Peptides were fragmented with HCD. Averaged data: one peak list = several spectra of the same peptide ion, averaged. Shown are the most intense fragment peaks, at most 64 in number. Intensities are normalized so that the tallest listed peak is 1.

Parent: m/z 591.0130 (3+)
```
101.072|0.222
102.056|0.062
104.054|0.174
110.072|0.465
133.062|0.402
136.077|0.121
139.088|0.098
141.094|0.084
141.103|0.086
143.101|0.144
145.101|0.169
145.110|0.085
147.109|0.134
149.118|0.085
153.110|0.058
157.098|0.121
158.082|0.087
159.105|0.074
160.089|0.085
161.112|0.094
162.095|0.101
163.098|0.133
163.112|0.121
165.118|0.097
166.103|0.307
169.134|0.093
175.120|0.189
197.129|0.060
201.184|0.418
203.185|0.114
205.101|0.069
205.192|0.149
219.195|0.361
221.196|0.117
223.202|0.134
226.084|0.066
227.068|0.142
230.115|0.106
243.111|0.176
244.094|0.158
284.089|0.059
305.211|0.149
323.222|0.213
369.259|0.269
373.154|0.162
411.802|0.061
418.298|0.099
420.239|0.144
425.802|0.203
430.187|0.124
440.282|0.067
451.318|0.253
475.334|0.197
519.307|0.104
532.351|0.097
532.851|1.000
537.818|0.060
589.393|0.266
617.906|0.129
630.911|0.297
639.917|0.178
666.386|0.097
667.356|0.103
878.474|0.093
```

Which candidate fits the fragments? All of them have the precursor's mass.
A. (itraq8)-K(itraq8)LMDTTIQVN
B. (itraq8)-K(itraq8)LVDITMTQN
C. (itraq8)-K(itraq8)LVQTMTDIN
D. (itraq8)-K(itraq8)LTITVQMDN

B
In terms of matched b and y ions, the counts are 3 for A, 7 for B, 4 for C and 4 for D.

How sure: 99%
Peak identities:
ion	m/z
y1	133.062
b1(2+)	369.259
b2(2+)	425.802
b3(2+)	475.334
b4(2+)	532.851
b5(2+)	589.393
b6(2+)	639.917
y2-H2O	243.111
y2-NH3	244.094
b6-H2O(2+)	630.911
imm(Q)	101.072
imm(M)	104.054
tag ion	305.211